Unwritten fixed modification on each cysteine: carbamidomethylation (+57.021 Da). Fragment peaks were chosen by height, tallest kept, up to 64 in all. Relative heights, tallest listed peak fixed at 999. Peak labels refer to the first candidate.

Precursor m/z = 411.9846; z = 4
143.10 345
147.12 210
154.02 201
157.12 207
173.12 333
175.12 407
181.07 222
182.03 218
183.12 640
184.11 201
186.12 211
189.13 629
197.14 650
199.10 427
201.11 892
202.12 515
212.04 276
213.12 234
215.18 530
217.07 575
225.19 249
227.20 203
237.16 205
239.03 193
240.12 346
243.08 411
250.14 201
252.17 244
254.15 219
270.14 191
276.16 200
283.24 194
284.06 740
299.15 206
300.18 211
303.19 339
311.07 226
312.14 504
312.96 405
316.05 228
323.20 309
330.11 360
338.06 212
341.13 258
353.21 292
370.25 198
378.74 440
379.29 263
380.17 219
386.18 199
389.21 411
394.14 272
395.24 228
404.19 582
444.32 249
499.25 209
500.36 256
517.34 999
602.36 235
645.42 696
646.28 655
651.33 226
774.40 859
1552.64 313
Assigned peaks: y1 +K (147.12), y2 +R (303.19), y3 +T (404.19), y4 +L (517.34), y5 +K (645.42), y5++ (323.20), y6 +E (774.40), y7++ +L (444.32), b2 +IS (201.11), b3 +E (330.11), y3-H2O (386.18), y4-H2O (499.25), b2-H2O (183.12), b3-H2O (312.14), a2 (173.12), b13+++ or y4-NH3 (500.36)
Rank 1: ISEIEADLEKLTRK (99%)
Modified residues: none
Bonds covered: 9 of 13
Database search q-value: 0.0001
Protein's organism: Escherichia coli
Observed mass: 1643.909 Da
Order not shown by the fragments: I1-S2, I4-D7

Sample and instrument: Material from Escherichia coli was analysed. Sample conditions: material: cells. Proteolysis: trypsin. The mass spectrometer used for acquisition was Orbitrap Fusion Lumos. Fragment tolerance: 0.5 m/z.